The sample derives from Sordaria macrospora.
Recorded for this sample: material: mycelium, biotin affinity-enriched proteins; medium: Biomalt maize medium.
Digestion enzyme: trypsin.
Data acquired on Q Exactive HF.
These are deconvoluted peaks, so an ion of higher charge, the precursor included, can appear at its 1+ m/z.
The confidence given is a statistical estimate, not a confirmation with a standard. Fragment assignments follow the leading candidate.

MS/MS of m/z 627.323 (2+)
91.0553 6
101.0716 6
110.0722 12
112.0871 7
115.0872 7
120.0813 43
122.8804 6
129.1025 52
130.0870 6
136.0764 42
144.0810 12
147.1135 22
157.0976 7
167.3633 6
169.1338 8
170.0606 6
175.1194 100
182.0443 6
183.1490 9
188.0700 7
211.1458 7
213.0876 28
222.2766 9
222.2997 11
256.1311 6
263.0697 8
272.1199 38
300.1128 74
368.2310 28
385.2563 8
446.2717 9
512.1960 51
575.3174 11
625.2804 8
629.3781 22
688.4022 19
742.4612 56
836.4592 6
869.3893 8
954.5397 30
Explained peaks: 175.12 [y1 +R], 385.26 [y3 +PL], 629.38 [y5 +PF], 742.46 [y6 +L], 954.54 [y8 +PD], 300.11 [b2 +C[Pyro-carbamidomethyl]R], 512.20 [b4 +PD], 625.28 [b5 +L], 368.23 [y3-NH3], 272.12 [a2], 183.15 [internal LP-CO], 211.15 [internal LP], 213.09 [internal PD], 112.09 [R-NH3 immonium], 120.08 [F immonium]
Match: C[Pyro-carbamidomethyl]RPDLPFPLR
Confidence in the match: about even